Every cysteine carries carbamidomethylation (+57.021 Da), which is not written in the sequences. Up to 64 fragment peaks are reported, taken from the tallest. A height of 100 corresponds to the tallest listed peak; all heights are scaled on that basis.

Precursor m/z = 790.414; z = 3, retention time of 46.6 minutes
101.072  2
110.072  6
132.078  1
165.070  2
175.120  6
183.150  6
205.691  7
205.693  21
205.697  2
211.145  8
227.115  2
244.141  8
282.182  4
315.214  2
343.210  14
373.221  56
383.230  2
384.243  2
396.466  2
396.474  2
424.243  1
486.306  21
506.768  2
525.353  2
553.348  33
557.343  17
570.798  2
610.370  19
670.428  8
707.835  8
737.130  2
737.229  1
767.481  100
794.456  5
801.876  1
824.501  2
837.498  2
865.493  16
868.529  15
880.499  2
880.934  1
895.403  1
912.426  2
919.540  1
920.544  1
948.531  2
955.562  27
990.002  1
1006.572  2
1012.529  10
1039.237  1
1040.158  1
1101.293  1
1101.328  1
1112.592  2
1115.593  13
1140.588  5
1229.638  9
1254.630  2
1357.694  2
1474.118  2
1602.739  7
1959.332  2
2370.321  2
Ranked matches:
1) SRVPLGPSAM[+15.9949]QNCSTPLALPTR (prob. 0.99)
Formula: C99H169N31O32S2
Bond coverage: 17 of 21
Source protein: Kinesin-like protein KIF18B (KIF18B, Q86Y91)
Protein positions: 697-718
Stretches of unproven order: S1-R2, P4-L5, P7-S8, P20-T21
Matched peaks:
101.072  2 Q immonium
110.072  6 n/a
132.078  1 n/a
165.070  2 n/a
175.120  6 y1
183.150  6 int PL-CO
205.691  7 n/a
205.693  21 n/a
205.697  2 n/a
211.145  8 int PL
227.115  2 b2-NH3
244.141  8 b2
282.182  4 int PLA
315.214  2 a3
343.210  14 b3
373.221  56 y3
383.230  2 int TPLA
384.243  2 y7²⁺
396.466  2 n/a
396.474  2 n/a
424.243  1 b9-H2O²⁺
486.306  21 y4
506.768  2 b10²⁺
525.353  2 a5
553.348  33 b5
557.343  17 y5
570.798  2 b11²⁺
610.370  19 b6
670.428  8 y6
707.835  8 b13²⁺
737.130  2 n/a
737.229  1 n/a
767.481  100 y7
794.456  5 b8
801.876  1 b15²⁺
824.501  2 n/a
837.498  2 a9
865.493  16 b9
868.529  15 y8
880.499  2 n/a
880.934  1 n/a
895.403  1 n/a
912.426  2 n/a
919.540  1 n/a
920.544  1 n/a
948.531  2 b10-CH4SO
955.562  27 y9
990.002  1 b19-H2O²⁺
1006.572  2 n/a
1012.529  10 b10
1039.237  1 n/a
1040.158  1 n/a
1101.293  1 n/a
1101.328  1 n/a
1112.592  2 a11
1115.593  13 y10
1140.588  5 b11
1229.638  9 y11
1254.630  2 b12
1357.694  2 y12
1474.118  2 n/a
1602.739  7 b15
1959.332  2 n/a
2370.321  2 n/a

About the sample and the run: Taxonomy: Homo sapiens. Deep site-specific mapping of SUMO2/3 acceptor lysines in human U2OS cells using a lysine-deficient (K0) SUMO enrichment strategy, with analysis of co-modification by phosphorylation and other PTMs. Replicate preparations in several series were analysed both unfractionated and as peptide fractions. Sample details: strain: U2OS; material: cells; method: Q Exactive HF; fraction: F6. Protease: trypsin. Spectra were acquired by HCD fragmentation.